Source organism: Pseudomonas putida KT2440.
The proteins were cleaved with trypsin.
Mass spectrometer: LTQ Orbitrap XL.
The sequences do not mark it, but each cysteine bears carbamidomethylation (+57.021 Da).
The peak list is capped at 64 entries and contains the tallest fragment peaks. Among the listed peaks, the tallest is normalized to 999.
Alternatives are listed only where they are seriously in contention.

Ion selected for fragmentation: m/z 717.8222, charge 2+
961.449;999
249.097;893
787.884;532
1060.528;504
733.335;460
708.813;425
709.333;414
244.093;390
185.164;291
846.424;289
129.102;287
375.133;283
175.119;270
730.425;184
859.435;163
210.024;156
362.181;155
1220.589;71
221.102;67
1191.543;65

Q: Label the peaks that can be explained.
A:
- y1 +R, 175.119
- y7, 733.335
- y8 +L, 846.424
- y9 +D, 961.449
- y10 +V, 1060.528
- b2 +QD, 244.093
- b3 +M, 375.133
- prec-H2O^2, 708.813

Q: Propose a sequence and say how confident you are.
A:
1) QDMVDLCNAAAAR | 99%